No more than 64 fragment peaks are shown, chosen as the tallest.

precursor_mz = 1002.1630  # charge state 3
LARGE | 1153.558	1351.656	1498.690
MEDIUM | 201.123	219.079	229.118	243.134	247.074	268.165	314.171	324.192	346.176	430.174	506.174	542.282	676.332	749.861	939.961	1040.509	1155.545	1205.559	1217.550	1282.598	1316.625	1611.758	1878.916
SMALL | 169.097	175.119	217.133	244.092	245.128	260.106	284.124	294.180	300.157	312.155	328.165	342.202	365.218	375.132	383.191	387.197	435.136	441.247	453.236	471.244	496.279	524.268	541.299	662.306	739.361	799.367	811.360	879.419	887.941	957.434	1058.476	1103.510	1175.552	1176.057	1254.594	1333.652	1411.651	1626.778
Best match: EVLEALGDALDPAVLSEEPVSAHTSSPDR, firm, 99%
PTMs: none
Formula: C128H206N34O49
Calculated mass: 3003.4673 Da
Mass error: -0.0 ppm
Matched intensity: 42%
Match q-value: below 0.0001
From protein: Oligopeptide/dipeptide uptake family ABC transporter, periplasmic substrate-binding protein (yejA, Q5LMM6)
Protein positions: 410-438
Measured neutral mass: 3003.467 Da
Residues whose order the peaks leave open: E1-V2, G7-D11, P12-V14, L15-S16, P19-V20, S21-A22, T24-S26, P27-D28
Peaks accounted for:
y1	175.12
y3	387.20
y6	662.31
y7	799.37
y9	957.43
y11	1153.56
y12	1282.60
y13	1411.65
y15	1611.76
y18	1878.92
y18^2	939.96
y23^2	1175.55
b2	229.12
b3	342.20
b4	471.24
b5	542.28
b3-H2O	324.19
b4-H2O	453.24
b5-H2O	524.27
a2	201.12
int(GDA)	244.09
int(PAV)	268.17
int(DPA)	284.12
int(DAL)	300.16
int(LEA)	314.17
int(DPAV)	383.19
y23^2 isotope	1176.06
Likely interfering peptide: MVPFTIVNGGNGDAWVEAK/2 at m/z 1002.99, with b3 328.17, y11 1103.51, y12 1217.55, y13 1316.63

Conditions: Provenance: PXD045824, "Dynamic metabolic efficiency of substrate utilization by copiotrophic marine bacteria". Species listed for the study: Alteromonas macleodii and Ruegeria pomeroyi DSS-3. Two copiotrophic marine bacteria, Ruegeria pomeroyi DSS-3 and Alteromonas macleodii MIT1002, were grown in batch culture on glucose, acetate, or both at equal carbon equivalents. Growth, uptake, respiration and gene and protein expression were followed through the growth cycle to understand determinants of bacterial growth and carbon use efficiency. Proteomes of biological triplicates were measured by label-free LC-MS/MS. Conditions of this sample: strain: DSS-3; material: cells; medium: glucose + acetate. Peptides were produced with trypsin as the protease. Acquired on Orbitrap Fusion.